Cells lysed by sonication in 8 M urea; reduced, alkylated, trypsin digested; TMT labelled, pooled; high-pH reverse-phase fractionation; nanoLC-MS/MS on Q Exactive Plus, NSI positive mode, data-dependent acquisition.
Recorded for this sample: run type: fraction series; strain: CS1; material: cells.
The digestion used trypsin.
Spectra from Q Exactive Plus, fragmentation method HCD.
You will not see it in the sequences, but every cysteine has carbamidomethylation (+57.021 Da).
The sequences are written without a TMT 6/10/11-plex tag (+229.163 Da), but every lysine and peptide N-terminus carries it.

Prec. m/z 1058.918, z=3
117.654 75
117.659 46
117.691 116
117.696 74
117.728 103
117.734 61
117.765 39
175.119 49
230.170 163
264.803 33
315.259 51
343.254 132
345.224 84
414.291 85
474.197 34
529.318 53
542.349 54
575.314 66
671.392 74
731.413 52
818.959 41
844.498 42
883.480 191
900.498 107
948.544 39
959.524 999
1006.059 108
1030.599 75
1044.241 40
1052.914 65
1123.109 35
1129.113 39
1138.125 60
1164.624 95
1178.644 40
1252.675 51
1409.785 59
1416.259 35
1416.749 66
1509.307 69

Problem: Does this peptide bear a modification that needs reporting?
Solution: No modifications to list.

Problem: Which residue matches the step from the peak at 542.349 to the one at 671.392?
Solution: Peak-to-peak difference 129.043; matches glutamate (E), residue mass 129.043.

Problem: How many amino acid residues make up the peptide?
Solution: A total of 25 residues.

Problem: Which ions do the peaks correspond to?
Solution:
ion	m/z
y_1 +R	175.119
y_3 +LG	345.224
y_5 +TE	575.314
y_10	1164.624
y_12²⁺ +KD	818.959
y_13²⁺ +E	883.480
y_18²⁺	1138.125
y_21²⁺ +TGA	1252.675
y_24²⁺ +AQE	1416.749
b_1 +L	343.254
b_2 +A	414.291
b_3 +Q	542.349
b_4 +E	671.392
b_7 +TGA	900.498
b_12	1409.785
b_14²⁺ +EK	948.544
b_15²⁺ +D	1006.059
b_17²⁺ +AY	1123.109
y_18-H2O²⁺	1129.113
a_1	315.259
parent-H2O³⁺	1052.914
cleaved tag	230.170

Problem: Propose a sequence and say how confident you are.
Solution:
  LAQETGAPILADEKDAYLLETELGR, probability 99%

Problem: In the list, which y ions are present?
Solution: y1, y3, y5, y10, y12, y13, y18, y21 and y24.